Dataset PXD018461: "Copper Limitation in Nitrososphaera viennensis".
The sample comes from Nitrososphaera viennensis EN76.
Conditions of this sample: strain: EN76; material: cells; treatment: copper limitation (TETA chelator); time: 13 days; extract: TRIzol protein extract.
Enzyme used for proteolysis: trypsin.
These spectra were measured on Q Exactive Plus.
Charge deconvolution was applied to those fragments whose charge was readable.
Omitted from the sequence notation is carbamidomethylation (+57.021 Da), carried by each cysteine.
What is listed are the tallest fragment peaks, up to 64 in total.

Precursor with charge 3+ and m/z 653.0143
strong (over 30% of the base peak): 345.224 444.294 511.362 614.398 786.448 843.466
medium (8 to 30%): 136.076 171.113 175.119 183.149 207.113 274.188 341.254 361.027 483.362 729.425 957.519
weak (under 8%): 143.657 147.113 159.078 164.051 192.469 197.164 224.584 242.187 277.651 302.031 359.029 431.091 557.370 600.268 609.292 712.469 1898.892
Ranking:
1. KIVAVCGTGNNGGDGLVAVR, 0.99
Modified residues: only the fixed ones; Formula: C81H141N27O27S; Bond coverage: 13 of 19; Source protein: NAD(P)H-hydrate epimerase (nnrE, A0A060HGH1); Residues: 58-77; Neutral mass: 1956.021 Da; Residues the ladder does not order: K1-I2, A4-V5, C6-N10
Labelled peaks: 159.078 [GT internal], 171.113 [VA internal], 175.119 [y1], 242.187 [b2], 274.188 [y2], 341.254 [b3], 345.224 [y3], 444.294 [y4], 511.362 [b5], 557.370 [y5], 614.398 [y6], 729.425 [y7], 786.448 [y8], 843.466 [y9], 957.519 [y10]